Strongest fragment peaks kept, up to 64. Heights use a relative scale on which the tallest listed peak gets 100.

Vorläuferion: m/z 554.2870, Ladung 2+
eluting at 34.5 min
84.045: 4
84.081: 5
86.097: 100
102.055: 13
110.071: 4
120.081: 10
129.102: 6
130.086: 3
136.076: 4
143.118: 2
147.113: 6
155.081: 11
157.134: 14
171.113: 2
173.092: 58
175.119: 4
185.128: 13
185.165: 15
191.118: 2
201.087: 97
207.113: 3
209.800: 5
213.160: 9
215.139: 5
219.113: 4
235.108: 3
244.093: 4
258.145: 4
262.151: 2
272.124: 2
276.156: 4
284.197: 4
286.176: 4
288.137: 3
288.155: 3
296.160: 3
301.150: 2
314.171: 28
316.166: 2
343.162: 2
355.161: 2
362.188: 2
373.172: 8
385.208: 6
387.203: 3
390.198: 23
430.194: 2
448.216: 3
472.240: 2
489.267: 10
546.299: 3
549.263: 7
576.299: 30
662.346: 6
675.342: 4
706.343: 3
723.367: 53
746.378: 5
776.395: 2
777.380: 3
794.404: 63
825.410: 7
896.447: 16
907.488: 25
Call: AEIAFSVNEK
Assignment confidence: confident
Modified residues: none
Monoisotopic mass: 1106.5608 Da
Error: -1.2 ppm
Explained intensity: 83%
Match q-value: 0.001
Taxon: Cupriavidus necator
Observed mass: 1106.559 Da
Cleavage: one end was not made by the enzyme
Order taken from the database: A1-E2
Peak assignments:
84.045: 4 "Imm-E-H2O"
84.081: 5 "Imm-K-NH3"
86.097: 100 "Imm-L/I"
102.055: 13 "Imm-E"
110.071: 4 "none"
120.081: 10 "Imm-F"
129.102: 6 "y_1-H2O"
130.086: 3 "y_1-NH3"
136.076: 4 "none"
143.118: 2 "none"
147.113: 6 "y_1"
155.081: 11 "none"
157.134: 14 "int(IA-CO)"
171.113: 2 "none"
173.092: 58 "a_2"
175.119: 4 "none"
185.128: 13 "int(IA)"
185.165: 15 "none"
191.118: 2 "int(AF-CO)"
201.087: 97 "b_2"
207.113: 3 "int(FS-CO)"
209.800: 5 "none"
213.160: 9 "none"
215.139: 5 "none"
219.113: 4 "int(AF)"
235.108: 3 "int(FS)"
244.093: 4 "int(NE)"
258.145: 4 "y_2-H2O"
262.151: 2 "none"
272.124: 2 "none"
276.156: 4 "y_2"
284.197: 4 "none"
286.176: 4 "a_3"
288.137: 3 "none"
288.155: 3 "none"
296.160: 3 "b_3-H2O"
301.150: 2 "int(SVN)"
314.171: 28 "b_3"
316.166: 2 "none"
343.162: 2 "int(VNE)"
355.161: 2 "none"
362.188: 2 "y_6++"
373.172: 8 "y_3-NH3"
385.208: 6 "b_4"
387.203: 3 "none"
390.198: 23 "y_3"
430.194: 2 "int(SVNE)"
448.216: 3 "int(FSVN)"
472.240: 2 "y_4-NH3"
489.267: 10 "y_4"
546.299: 3 "none"
549.263: 7 "none"
576.299: 30 "y_5"
662.346: 6 "none"
675.342: 4 "none"
706.343: 3 "y_6-NH3"
723.367: 53 "y_6"
746.378: 5 "none"
776.395: 2 "y_7-H2O"
777.380: 3 "y_7-NH3"
794.404: 63 "y_7"
825.410: 7 "none"
896.447: 16 "none"
907.488: 25 "y_8"

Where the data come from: Derived from Cupriavidus necator H16. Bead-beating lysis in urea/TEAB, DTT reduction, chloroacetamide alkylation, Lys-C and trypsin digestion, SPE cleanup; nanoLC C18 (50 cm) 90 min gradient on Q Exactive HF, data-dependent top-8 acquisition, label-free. Recorded for this sample: strain: H16 (DSM 428); genome: GCA_000009285.2; material: whole cells; setting: chemostat steady state; medium: minimal medium, ammonium limitation (fructose carbon source); dilution rate: 0.20 per hour. The proteins had been digested by trypsin. MS/MS on Q Exactive HF, fragmentation by HCD.